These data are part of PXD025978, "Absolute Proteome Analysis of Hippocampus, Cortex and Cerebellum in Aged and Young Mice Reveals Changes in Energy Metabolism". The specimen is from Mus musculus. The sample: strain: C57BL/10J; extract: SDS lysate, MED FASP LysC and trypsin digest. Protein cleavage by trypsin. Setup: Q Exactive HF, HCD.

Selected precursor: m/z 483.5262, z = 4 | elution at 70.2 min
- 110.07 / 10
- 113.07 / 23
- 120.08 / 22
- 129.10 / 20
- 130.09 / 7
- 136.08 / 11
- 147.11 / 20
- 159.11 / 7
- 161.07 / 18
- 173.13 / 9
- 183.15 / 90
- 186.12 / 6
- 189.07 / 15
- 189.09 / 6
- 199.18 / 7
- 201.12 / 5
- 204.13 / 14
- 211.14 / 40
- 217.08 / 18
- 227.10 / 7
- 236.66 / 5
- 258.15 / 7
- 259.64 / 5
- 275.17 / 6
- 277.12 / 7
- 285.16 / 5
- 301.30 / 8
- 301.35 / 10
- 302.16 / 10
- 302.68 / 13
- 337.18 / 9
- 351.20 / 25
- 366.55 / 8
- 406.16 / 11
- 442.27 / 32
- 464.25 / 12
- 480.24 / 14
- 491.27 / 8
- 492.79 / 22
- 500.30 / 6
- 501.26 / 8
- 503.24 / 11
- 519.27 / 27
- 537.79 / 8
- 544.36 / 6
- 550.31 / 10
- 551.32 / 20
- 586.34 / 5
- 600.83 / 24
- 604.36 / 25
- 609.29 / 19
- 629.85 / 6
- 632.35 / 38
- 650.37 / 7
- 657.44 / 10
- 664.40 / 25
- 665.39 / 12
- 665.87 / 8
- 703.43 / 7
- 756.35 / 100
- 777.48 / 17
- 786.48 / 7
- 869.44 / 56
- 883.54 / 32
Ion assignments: 120.08 imm. F | 129.10 y1-H2O | 130.09 y1-NH3 | 147.11 y1 | 285.16 b3 | 442.27 y7++ | 491.27 a5 | 492.79 y8++ | 501.26 b5-H2O | 519.27 b5 | 544.36 y4 | 550.31 y9++ | 600.83 y10++ | 604.36 a6 | 632.35 b6 | 650.37 y11++ | 657.44 y5 | 786.48 y6 | 883.54 y7
Interpretation: GR[Methyl]GFSIVTDTPELQRLK 85%; else another sequence or form 15%
Mods: methylation on R2
Precursor error: +6.2 ppm
Measured neutral mass: 1930.076 Da
Residues the ladder does not order: G1-G3, F4-S5, Q14-L16